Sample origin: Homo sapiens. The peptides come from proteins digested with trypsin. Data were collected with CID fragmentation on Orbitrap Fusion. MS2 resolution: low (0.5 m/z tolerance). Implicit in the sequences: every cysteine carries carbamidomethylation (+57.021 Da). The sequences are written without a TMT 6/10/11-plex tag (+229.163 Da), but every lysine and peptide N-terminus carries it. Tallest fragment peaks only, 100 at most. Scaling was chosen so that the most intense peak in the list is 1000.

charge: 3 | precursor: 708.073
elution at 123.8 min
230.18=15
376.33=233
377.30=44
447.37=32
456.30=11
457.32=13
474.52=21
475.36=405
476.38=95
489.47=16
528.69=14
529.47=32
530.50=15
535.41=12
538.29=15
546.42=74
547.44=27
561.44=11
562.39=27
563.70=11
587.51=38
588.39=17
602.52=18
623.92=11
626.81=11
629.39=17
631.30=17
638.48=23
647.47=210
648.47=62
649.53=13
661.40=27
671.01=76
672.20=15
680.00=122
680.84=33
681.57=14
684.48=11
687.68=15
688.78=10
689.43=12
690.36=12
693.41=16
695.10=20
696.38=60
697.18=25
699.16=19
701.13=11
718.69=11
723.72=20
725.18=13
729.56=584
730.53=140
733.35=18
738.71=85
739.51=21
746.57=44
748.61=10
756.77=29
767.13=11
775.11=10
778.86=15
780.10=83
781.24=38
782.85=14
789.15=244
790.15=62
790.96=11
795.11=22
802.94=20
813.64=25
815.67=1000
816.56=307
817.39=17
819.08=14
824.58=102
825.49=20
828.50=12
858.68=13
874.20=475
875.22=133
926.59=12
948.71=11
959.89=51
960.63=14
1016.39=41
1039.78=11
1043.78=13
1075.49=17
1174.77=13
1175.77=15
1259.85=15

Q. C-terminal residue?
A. Lysine (K)

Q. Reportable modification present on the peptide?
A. Negative.

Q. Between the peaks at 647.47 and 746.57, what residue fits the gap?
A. The separation is 99.10, consistent with valine (V) at residue mass 99.07.

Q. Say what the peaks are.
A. 376.33: y1 +K | 475.36: y2 +V | 546.42: y3 +A | 647.47: y4 +T | 746.57: y5 +V | 638.48: b10++ | 738.71: b12++ +TV | 789.15: b13++ +T | 824.58: b14++ +A | 874.20: b15++ +V | 680.00: b11-H2O++ | 729.56: b12-H2O++ | 780.10: b13-H2O++ | 815.67: b14-H2O++ | 377.30: y1 13C | 476.38: y2 13C | 547.44: y3 13C | 648.47: y4 13C

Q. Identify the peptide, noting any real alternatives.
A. TVMPCGTVVTTVTAVK
Match probability: 99%

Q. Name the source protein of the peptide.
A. C2 domain-containing protein 2 (C2CD2, Q9Y426), residues 409 to 424.

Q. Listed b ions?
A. b10, b12, b13, b14 and b15.

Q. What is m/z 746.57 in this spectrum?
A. m/z: 746.57 | Ion: y5 | Description: the last 5 residues (VTAVK), charge 1+

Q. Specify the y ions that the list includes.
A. y1, y2, y3, y4 and y5.